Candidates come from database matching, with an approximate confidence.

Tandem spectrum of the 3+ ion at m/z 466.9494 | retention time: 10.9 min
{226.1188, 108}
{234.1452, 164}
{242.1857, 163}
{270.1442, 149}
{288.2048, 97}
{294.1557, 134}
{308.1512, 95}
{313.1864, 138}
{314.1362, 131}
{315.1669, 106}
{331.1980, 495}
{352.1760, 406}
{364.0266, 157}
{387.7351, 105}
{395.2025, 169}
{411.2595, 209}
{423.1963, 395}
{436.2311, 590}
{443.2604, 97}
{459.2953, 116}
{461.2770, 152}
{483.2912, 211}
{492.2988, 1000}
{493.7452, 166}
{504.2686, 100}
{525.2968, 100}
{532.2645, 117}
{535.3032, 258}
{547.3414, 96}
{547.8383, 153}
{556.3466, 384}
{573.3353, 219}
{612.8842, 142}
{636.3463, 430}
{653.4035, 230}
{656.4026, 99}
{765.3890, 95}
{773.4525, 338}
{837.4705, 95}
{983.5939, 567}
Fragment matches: 234.1452 y2, 331.1980 y3, 459.2953 y4, 573.3353 y5, 773.4525 y6, 983.5939 y8, 492.2988 y8^2, 556.3466 y9^2, 612.8842 y10^2, 656.4026 y11^2, 313.1864 y3-18, 483.2912 y8-18^2, 547.3414 y9-18^2, 547.8383 y9-17^2, 270.1442 b3-18, 461.2770 p-17^3, 242.1857 LK internal, 315.1669 K(lac)N internal, 411.2595 PIK(lac) internal, 443.2604 K(lac)NK internal, 653.4035 PIK(lac)NK internal
Possible identities:
1. SSLKPIK(lac)NKPSK: moderate

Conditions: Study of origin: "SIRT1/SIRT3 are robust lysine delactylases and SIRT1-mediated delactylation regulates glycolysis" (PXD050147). Sample source (organism): Homo sapiens. Experimental condition: strain: HepG2; material: cells; health: hepatoblastoma; genotype: SIRT1 knockout; extract: lysine lactylation peptide enrichment (pan anti-Kla). Digest: trypsin. Fragment spectra were generated by HCD and measured on Q Exactive HF.